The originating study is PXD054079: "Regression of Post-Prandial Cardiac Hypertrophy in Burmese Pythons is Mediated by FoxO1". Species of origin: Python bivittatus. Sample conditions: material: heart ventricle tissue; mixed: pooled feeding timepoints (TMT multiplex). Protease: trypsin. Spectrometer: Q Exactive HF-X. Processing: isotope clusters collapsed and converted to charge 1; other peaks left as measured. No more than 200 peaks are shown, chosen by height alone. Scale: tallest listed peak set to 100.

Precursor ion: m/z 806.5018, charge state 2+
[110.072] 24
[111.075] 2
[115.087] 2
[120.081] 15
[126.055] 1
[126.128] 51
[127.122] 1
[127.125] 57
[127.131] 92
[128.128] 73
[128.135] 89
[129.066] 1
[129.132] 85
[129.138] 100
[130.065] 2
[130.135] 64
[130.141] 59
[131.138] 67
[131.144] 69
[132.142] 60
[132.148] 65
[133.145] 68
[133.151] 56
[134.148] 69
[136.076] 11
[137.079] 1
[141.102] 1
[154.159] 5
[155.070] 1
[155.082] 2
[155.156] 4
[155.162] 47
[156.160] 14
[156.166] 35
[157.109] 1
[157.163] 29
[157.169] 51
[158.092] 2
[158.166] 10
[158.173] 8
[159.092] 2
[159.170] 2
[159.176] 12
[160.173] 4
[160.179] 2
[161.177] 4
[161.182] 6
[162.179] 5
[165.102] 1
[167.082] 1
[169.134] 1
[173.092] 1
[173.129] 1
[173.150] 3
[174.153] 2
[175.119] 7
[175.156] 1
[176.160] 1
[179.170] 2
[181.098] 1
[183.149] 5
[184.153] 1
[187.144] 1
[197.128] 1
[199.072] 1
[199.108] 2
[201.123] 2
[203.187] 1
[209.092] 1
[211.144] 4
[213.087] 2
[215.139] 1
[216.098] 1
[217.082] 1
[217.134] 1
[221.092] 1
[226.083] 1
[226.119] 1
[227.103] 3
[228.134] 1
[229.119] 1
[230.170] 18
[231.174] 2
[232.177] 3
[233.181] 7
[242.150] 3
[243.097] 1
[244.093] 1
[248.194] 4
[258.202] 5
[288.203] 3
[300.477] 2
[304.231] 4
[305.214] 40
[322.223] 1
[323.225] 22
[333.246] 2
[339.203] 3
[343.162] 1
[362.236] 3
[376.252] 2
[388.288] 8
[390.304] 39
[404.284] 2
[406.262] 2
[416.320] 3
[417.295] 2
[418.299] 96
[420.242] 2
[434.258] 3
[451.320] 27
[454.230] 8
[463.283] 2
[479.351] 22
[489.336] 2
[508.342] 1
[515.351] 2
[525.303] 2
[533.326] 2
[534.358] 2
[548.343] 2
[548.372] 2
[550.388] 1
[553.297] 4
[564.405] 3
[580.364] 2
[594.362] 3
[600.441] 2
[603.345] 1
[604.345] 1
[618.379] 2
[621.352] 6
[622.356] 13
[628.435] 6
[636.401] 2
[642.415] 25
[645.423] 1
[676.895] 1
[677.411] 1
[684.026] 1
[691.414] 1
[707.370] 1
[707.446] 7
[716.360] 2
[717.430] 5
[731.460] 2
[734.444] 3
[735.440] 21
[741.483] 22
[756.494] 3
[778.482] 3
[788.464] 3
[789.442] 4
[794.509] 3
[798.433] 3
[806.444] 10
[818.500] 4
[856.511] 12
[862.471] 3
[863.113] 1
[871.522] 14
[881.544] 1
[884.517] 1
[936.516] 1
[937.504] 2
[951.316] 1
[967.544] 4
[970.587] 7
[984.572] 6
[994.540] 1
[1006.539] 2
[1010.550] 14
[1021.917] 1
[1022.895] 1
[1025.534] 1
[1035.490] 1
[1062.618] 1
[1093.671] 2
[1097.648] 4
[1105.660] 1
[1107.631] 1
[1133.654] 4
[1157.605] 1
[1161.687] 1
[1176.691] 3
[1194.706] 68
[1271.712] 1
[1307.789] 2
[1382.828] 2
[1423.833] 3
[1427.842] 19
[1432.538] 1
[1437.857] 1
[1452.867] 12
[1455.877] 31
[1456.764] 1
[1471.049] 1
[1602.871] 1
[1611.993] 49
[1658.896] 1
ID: [+304.2071]-LAELSPFVK[+304.2071] (prob. 65%)
Annotation:
120.081: imm(F)
126.128: tag reporter
127.122: tag reporter
127.125: tag reporter
127.131: tag reporter
128.128: tag reporter
128.135: tag reporter
129.132: tag reporter
129.138: tag reporter
130.135: tag reporter
130.141: tag reporter
131.138: tag reporter
131.144: tag reporter
132.142: tag reporter
132.148: tag reporter
133.145: tag reporter
133.151: tag reporter
134.148: tag reporter
305.214: intact tag
390.304: a1
418.299: b1
451.320: y1
489.336: b2
550.388: y2
618.379: b3
731.460: b4
794.509: y4
818.500: b5
881.544: y5
1062.618: b7
1105.660: y7-H2O
1161.687: b8
1176.691: y8-H2O
1194.706: y8
1611.993: precursor